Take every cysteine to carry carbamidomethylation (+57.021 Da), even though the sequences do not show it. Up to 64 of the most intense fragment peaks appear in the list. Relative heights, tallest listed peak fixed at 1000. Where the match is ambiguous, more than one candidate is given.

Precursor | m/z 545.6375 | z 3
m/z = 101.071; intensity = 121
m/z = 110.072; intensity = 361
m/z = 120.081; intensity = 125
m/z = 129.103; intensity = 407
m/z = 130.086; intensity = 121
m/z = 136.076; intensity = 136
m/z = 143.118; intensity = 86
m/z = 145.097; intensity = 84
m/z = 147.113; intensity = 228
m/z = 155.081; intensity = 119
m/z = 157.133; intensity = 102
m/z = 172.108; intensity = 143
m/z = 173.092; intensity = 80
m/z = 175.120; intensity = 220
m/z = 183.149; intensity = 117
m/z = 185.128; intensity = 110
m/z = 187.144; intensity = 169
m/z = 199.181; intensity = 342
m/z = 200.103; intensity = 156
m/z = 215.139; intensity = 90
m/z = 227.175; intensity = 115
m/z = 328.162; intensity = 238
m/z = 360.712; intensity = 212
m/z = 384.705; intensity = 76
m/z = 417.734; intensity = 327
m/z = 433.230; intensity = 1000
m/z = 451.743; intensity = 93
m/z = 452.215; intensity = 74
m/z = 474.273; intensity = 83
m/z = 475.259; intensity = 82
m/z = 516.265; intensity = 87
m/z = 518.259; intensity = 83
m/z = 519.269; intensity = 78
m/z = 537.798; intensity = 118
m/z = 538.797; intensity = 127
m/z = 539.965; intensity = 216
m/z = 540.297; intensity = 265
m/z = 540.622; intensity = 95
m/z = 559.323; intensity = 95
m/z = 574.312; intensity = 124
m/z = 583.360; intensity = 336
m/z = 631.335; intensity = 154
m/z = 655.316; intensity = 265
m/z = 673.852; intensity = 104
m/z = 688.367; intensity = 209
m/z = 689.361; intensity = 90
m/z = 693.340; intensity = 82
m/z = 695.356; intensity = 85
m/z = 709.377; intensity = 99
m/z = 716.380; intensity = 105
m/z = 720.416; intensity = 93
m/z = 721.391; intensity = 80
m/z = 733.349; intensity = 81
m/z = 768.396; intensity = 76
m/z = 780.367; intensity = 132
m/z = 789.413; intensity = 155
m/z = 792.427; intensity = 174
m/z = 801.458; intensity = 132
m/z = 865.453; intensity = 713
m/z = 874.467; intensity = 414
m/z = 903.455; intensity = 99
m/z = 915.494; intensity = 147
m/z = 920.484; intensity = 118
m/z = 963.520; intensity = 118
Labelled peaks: imm. Q = 101.071, imm. H = 110.072, y1-H2O+ = 129.103, y1-NH3+ = 130.086, y1+ = 147.113, b6++ = 360.712, b7++ = 417.734, b8++ = 474.273, y9-NH3++ = 518.259, b9++ = 538.797, prec-NH3+++ = 539.965, prec-NH3+++ isotope = 540.297, y5+ = 559.323, b10++ = 574.312, b5+ = 583.360, b11++ = 631.335, y6+ = 688.367, b12++ = 695.356, b6+ = 720.416, y7+ = 801.458, y8+ = 915.494
Possible identities:
1. RLLAEHNLEANQVK 99%
Mods: none
Chemical formula: C70H119N23O22
Explained intensity: 36%
Cleavages seen: 9 of 13
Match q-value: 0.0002
Protein match: Dihydrolipoyllysine-residue succinyltransferase component of 2-oxoglutarate dehydrogenase complex (VC_2086, Q9KQB4)
Protein positions: 119-132
Precursor neutral mass: 1633.891 Da
Stretches of unproven order: R1-E5

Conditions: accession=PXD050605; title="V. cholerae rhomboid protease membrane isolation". Organism of origin: Vibrio cholerae O1 biovar El Tor str. N16961. Sample details: strain: N16961; material: membrane fraction; fraction: gel band 10. Enzyme used for proteolysis: trypsin. Instrument for these spectra: Orbitrap Fusion Lumos.